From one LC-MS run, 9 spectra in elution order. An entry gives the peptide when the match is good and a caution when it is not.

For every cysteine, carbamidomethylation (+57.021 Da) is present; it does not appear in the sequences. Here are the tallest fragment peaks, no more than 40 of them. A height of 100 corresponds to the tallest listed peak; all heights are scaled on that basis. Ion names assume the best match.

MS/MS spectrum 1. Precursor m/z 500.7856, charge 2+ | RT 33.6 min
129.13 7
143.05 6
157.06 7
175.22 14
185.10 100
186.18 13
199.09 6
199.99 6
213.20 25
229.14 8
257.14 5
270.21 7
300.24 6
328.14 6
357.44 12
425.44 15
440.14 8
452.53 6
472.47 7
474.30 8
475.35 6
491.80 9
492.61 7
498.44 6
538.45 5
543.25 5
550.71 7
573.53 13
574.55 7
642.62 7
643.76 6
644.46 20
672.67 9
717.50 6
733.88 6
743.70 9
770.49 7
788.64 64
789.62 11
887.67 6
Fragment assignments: y6 = 644.46 | y8 +GS = 788.64 | y9 +V = 887.67 | b2 +LV = 213.20 | b3 +G = 270.21 | b4 +S = 357.44 | y1-H2O = 129.13 | y8-H2O = 770.49 | a2 = 185.10 | p-H2O²⁺ = 491.80 | y8 isotope = 789.62
Possible sequences:
  LVGSPELASK (85%)
  anything else (15%)
Protein: Phosphoribosylformylglycinamidine synthase subunit PurL (purL, A0AAX3WEU2)
Precursor neutral mass: 999.557 Da

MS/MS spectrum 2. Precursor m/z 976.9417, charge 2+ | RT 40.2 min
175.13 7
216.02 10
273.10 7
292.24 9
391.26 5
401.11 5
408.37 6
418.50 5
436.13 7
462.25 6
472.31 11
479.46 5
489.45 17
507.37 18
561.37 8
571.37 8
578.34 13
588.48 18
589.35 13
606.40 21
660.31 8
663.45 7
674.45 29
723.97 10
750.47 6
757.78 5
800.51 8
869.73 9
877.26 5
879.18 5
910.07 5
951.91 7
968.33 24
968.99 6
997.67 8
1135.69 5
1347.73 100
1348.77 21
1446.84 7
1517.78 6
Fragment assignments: y1 +R = 175.13 | y6 = 663.45 | y12 = 1347.73 | y13 +V = 1446.84 | y13²⁺ = 723.97 | y14 +A = 1517.78 | y16²⁺ +GY = 869.73 | b2 +SQ = 216.02 | b3 +G = 273.10 | b5 +YA = 507.37 | y14-H2O²⁺ = 750.47 | b5-H2O = 489.45 | b6-H2O = 588.48 | a4 = 408.37 | a5 = 479.46 | a6 = 578.34 | y5 or b6 = 606.40 | y12²⁺ or b13²⁺ = 674.45 | p-H2O²⁺ = 968.33 | y12 isotope = 1348.77
Possible sequences:
  SQGYAVPDSFTHGSSEQR (99%)
Precursor neutral mass: 1951.869 Da

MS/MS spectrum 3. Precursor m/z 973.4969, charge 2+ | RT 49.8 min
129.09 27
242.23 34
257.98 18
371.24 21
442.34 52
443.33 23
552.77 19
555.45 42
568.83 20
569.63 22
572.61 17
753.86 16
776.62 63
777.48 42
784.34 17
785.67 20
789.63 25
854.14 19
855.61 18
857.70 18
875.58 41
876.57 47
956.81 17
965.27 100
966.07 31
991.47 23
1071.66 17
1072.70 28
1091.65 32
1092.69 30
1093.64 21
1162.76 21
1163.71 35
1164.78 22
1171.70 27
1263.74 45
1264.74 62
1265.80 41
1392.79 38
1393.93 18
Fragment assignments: y6 = 776.62 | y7 +V = 875.58 | y9 +TD = 1091.65 | y10 +A = 1162.76 | y11 +T = 1263.74 | b2 +IQ = 242.23 | b3 +E = 371.24 | b4 +A = 442.34 | b5 +L = 555.45 | b8 +KTA = 855.61 | b9 +T = 956.81 | b10 +D = 1071.66
Possible sequences:
  IQEALKTATDVPLACCR (99%)
Precursor neutral mass: 1944.979 Da

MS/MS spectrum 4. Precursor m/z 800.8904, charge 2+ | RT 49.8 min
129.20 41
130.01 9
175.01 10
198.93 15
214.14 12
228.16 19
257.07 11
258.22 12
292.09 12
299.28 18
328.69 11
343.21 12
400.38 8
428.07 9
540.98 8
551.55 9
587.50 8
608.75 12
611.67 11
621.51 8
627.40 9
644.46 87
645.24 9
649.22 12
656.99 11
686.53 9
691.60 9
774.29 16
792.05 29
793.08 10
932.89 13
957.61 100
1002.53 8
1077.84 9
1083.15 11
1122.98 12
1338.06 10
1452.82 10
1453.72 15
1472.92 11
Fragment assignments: y1 +R = 175.01 | y5 = 644.46 | b9 = 957.61 | y2-H2O = 214.14 | y3-H2O = 343.21 | y5-NH3 = 627.40 | p-H2O²⁺ = 792.05
Possible sequences:
  EALRDVTGDPWEGR (60%)
  anything else (40%)
Precursor neutral mass: 1599.766 Da

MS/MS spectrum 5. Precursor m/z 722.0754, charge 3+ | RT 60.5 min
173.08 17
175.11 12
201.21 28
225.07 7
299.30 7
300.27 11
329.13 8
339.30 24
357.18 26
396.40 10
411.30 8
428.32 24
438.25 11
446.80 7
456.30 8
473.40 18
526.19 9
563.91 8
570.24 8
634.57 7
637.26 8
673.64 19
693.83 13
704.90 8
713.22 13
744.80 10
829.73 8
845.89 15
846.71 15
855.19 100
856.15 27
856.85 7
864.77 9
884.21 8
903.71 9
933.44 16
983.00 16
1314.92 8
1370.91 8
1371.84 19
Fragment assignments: y1 +R = 175.11 | y4 +GQI = 473.40 | y6 +TV = 673.64 | y14 = 1370.91 | y17²⁺ +PLK = 855.19 | y19²⁺ +GV = 933.44 | y20²⁺ +V = 983.00 | b2 +SL = 201.21 | b3 +V = 300.27 | b4 +G = 357.18 | b4-H2O = 339.30 | b5-H2O = 438.25 | a2 = 173.08 | a5 = 428.32 | b5 or y4-NH3 = 456.30
Possible sequences:
  SLVGVPLKGPDQAGTATVGQIR (90%)
Precursor neutral mass: 2163.204 Da

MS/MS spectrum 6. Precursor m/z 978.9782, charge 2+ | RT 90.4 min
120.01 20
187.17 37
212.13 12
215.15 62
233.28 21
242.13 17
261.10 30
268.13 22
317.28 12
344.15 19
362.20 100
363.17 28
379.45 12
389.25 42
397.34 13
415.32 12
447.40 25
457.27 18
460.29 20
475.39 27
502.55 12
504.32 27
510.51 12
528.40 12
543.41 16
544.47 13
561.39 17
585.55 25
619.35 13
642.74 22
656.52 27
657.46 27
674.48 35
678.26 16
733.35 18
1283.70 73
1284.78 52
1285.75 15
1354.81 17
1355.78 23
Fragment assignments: y6 = 504.32 | y7 +D = 619.35 | y11²⁺ = 543.41 | y13 +PT = 1283.70 | y13²⁺ = 642.74 | y14 +A = 1354.81 | y14²⁺ = 678.26 | b2 +TL = 215.15 | b3 +F = 362.20 | b4 +L = 475.39 | b6 +QA = 674.48 | b3-H2O = 344.15 | b4-H2O = 457.27 | b5-H2O = 585.55 | b6-H2O = 656.52 | a2 = 187.17 | y5 or a4 = 447.40 | immonium F = 120.01 | b3 isotope = 363.17 | y13 isotope = 1284.78
Possible sequences:
  TLFLQAPTFDGFDGGAGSR (99%)
Protein: Hopanoid biosynthesis associated radical SAM protein HpnJ (hpnJ, A0A1S1P5S0)
Precursor neutral mass: 1955.942 Da

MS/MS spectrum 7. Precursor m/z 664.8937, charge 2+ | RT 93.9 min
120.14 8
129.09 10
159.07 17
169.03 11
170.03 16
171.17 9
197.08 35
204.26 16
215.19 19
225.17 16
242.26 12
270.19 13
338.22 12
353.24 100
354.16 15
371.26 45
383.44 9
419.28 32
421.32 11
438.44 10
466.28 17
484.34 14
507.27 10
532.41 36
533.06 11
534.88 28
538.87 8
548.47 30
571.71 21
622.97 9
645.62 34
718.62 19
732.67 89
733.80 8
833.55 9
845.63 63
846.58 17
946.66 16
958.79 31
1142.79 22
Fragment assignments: y2 +GK = 204.26 | y4 +SQ = 419.28 | y5 +L = 532.41 | y6 +L = 645.62 | y7 +S = 732.67 | y8 +L = 845.63 | y9 +I = 958.79 | b3 +ELQ = 371.26 | b4 +I = 484.34 | b2-H2O = 225.17 | b3-H2O = 353.24 | b4-H2O = 466.28 | a2 = 215.19 | b3-H2O isotope = 354.16 | y7 isotope = 733.80 | y8 isotope = 846.58
Possible sequences:
  ELQILSLLSQGK (99%)
Precursor neutral mass: 1327.773 Da

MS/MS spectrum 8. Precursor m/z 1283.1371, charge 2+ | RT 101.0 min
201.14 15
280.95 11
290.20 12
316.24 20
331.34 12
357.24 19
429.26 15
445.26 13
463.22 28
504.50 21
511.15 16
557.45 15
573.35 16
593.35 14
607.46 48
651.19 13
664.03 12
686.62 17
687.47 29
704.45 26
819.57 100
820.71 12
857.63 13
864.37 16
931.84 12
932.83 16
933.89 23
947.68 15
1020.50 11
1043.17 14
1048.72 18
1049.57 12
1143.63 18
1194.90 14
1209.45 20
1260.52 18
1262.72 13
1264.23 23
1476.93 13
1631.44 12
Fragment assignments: y2 +DR = 290.20 | y5 +AFV = 607.46 | y7 +PD = 819.57 | y8 +Q = 947.68 | y9 +T = 1048.72 | y13 = 1476.93 | y17²⁺ = 931.84 | b4 = 463.22 | b6 +LQ = 704.45 | y10-H2O = 1143.63 | y19-H2O²⁺ = 1043.17 | b4-H2O = 445.26 | b6-H2O = 686.62 | b6-NH3 = 687.47 | y7 isotope = 820.71 | y9 isotope = 1049.57
Possible sequences:
  FSLDLQPSNSPAFLTQPDAFVDR (90%)
Protein: Succinyl-diaminopimelate desuccinylase (dapE, A9W376)
Precursor neutral mass: 2564.260 Da

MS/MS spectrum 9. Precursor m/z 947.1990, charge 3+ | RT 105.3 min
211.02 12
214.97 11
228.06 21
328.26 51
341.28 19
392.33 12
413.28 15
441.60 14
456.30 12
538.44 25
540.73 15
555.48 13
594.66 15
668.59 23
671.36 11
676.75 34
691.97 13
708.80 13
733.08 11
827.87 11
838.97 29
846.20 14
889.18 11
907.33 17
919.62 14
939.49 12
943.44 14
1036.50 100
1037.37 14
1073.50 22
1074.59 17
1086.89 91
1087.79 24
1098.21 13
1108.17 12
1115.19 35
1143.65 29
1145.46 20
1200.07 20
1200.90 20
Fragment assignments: y4²⁺ = 211.02 | y21²⁺ = 1036.50 | y22²⁺ +T = 1086.89 | b3 +VDL = 328.26 | b4 +L = 441.60 | b5 +N = 555.48 | b6 +I = 668.59 | b5-NH3 = 538.44 | b23-H2O²⁺ = 1145.46
Possible sequences:
  VDLLNITPLALSGLSETEAGKLAIGTSR (90%)
Protein: Formylmethanofuran dehydrogenase subunit C (Mext_1824, A0ABF7PFK3)
Precursor neutral mass: 2838.575 Da

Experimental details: Sampled organism(s): Methylorubrum extorquens PA1. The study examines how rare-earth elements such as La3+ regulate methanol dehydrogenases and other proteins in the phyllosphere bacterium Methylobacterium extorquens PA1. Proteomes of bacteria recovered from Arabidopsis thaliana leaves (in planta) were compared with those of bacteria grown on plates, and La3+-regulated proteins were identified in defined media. The sample: strain: PA1; material: bacterial cells. Proteins were digested with trypsin. Spectra were recorded on Orbitrap Fusion using HCD fragmentation. MS2 resolution: low (0.5 m/z tolerance).